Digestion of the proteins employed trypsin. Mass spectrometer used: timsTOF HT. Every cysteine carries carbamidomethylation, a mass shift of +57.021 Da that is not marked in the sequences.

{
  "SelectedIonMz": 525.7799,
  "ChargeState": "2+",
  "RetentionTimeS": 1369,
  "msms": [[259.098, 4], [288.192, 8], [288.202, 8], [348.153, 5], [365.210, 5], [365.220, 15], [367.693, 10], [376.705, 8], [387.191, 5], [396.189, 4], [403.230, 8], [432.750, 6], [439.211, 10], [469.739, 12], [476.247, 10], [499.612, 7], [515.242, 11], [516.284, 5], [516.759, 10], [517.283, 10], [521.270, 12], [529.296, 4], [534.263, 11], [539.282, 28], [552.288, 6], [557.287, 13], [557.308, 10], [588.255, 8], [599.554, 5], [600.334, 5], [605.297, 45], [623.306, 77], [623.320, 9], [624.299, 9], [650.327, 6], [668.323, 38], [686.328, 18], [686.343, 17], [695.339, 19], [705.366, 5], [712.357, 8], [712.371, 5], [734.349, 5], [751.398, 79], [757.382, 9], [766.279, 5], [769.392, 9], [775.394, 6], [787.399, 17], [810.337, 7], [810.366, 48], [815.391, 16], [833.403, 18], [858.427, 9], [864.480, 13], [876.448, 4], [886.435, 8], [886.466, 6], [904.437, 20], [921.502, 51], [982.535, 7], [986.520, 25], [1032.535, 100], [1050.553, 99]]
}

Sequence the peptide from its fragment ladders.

Charge 2+ and m/z 525.7799 put the neutral mass of the precursor at 1049.545 Da.

Series: y; read from: C-terminus; start: water plus a proton (19.018):
y 365.220: +346.202 = a gap, left open
y 623.306: +258.086 = tentatively E + E
y 751.398: +128.092 = K
y 864.480: +113.082 = L/I
y 921.502: +57.022 = G
Gap from the last y ion to MH+: 129.05 = E

Here is the b series, read from the N-terminus and starting from a proton (1.007):
b 557.287: +556.280 = a gap, left open
b 686.343: +129.056 = E
b 833.403: +147.060 = F
b 904.437: +71.034 = A
(MH+ - H2O) less the final b ion: 128.10 = K

From b 557.287, y 623.306 and the neutral mass: 129.03 = E

The peptide matched here is EGLKEEFAK; its mass is calculated as 1049.539 Da. The masses do not tell L from I, so that choice is not read from the ladders.

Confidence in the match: 99%
Fragment ions:
- y3+, 365.220
- y5+, 623.306
- y6+, 751.398
- y7+, 864.480
- y7++, 432.750
- y8+, 921.502
- b5+, 557.287
- b6+, 686.343
- b7+, 833.403
- b8+, 904.437
- y4-H2O+, 476.247
- y5-H2O+, 605.297
- y6-NH3++, 367.693
- b5-H2O+, 539.282
- b6-H2O+, 668.323
- b7-H2O+, 815.391
- b8-H2O+, 886.435
- a5+, 529.296
- a8+, 876.448
- parent+, 1050.553
- EFA internal, 348.153